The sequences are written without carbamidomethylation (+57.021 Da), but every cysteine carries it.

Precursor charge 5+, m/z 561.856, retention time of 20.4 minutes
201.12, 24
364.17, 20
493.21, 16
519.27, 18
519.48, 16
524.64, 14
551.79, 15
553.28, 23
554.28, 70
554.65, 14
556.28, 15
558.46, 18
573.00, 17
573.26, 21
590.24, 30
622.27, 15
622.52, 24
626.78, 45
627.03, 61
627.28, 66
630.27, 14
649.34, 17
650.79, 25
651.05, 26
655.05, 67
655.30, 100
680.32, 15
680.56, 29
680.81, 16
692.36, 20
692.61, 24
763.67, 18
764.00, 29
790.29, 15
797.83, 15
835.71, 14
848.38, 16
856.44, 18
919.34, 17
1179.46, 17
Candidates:
  STLSQHYRTHTGEKPYECHECGK, 0.90
Intensity explained: 20%
Bond coverage: 8 of 22
Order not fixed by the main ion series: S1-Q5, H6-H10, T11-K14, P15-Y16, C21-K23
Peak annotations:
y3 364.17
y4 493.21
precursor-NH3^5 558.46
y9++ 590.24
y5 630.27
y18+++ 763.67
y18+++ 13C 764.00
y6 790.29
y13++ 797.83
y7 919.34
y9 1179.46

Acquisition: The sample comes from Homo sapiens. Sample details: strain: U2OS; treatment: untreated; time: 0 h; extract: His10-SUMO-2 conjugate purification (denaturing). Proteolysis: trypsin. Ion dissociation was performed by HCD.